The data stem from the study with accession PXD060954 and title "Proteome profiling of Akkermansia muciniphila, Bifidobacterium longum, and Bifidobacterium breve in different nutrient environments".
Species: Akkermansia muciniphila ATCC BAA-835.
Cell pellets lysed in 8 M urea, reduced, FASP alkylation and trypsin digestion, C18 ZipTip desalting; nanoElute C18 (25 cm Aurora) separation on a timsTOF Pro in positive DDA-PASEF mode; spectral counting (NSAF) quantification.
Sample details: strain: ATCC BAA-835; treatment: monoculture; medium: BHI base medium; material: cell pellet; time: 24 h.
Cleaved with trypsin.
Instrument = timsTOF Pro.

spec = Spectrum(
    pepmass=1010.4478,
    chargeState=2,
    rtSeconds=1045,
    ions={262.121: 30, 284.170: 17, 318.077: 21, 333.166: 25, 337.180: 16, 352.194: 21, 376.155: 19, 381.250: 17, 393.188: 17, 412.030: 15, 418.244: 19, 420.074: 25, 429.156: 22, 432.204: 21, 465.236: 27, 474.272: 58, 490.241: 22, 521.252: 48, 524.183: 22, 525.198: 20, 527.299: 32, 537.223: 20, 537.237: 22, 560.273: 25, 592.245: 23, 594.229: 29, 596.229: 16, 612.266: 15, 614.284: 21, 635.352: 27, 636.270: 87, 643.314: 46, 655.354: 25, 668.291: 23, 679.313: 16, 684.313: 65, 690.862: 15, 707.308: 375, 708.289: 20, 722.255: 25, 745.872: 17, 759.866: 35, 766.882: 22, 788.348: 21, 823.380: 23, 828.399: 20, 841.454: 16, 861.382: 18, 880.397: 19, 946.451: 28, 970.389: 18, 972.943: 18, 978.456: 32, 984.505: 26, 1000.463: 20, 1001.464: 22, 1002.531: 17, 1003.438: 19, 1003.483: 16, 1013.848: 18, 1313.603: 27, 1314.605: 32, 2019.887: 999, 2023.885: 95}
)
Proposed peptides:
- LM[+15.9949]DM[+15.9949]LAPGGSMVTYGAMSR (very likely, 90%)
Precursor error: -6.1 ppm; Explained intensity: 61%; Bonds covered: 8 of 18; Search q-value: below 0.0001; Protein: enoyl-[acyl-carrier-protein] reductase (Amuc_1190, B2URD0); Neutral mass: 2018.881 Da
Ion assignments:
mz,ion
2019.89,precursor+
707.31,b6+
636.27,b5+
684.31,y6+
521.25,y5+
643.31,b6-CH4SO+
1314.61,y13+ isotope
978.46,precursor-CH4SO++
1313.60,y13+
1001.46,precursor-H2O++
376.16,b3+
880.40,y17++
861.38,b8+
393.19,y3+
679.31,a6+